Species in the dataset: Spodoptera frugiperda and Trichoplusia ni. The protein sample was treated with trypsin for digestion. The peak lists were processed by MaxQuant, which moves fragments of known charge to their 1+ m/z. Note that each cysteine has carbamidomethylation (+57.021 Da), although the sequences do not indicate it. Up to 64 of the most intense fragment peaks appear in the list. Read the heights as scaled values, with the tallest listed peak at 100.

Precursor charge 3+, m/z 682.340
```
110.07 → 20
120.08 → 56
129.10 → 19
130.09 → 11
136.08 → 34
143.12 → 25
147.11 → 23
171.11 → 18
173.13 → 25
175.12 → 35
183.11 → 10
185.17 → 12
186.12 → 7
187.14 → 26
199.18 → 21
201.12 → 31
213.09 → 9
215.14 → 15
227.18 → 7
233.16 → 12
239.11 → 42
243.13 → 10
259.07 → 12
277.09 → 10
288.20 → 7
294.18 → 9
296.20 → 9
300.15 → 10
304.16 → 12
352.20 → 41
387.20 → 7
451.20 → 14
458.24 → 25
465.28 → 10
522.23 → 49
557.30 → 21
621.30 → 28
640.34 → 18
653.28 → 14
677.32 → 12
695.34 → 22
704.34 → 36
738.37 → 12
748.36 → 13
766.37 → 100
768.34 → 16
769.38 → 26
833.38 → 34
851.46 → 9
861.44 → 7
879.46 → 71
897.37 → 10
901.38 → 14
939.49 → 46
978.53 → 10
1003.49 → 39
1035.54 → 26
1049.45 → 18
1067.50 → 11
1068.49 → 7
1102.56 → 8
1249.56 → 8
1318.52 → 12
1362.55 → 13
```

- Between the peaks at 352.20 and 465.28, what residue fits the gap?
  Delta = 113.08; match: leucine or isoleucine (L/I) (residue mass 113.08).

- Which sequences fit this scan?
  1) THIIDDALVGLEM[Oxidation]VAM[Oxidation]ER [0.99]

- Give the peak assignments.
  - H immonium, 110.07
- int(GL-CO), 143.12
- int(GL), 171.11
- y1, 175.12
- int(II-CO), 199.18
- int(LE-CO), 215.14
- int(II), 227.18
- b2, 239.11
- int(LE), 243.13
- int(EM[Oxidation]-H2O), 259.07
- int(EM[Oxidation]), 277.09
- int(DAL), 300.15
- y2, 304.16
- b3, 352.20
- y3-CH4SO, 387.20
- y3, 451.20
- y4-CH4SO, 458.24
- b4, 465.28
- y4, 522.23
- y5-CH4SO, 557.30
- y5, 621.30
- b6-H2O, 677.32
- b6, 695.34
- y6-CH4SO, 704.34
- a7, 738.37
- b7-H2O, 748.36
- b7, 766.37
- y6, 768.34
- y7-CH4SO, 833.38
- a8, 851.46
- b8-H2O, 861.44
- b8, 879.46
- b9, 978.53
- y9-CH4SO, 1003.49
- b10, 1035.54
- y10-CH4SO, 1102.56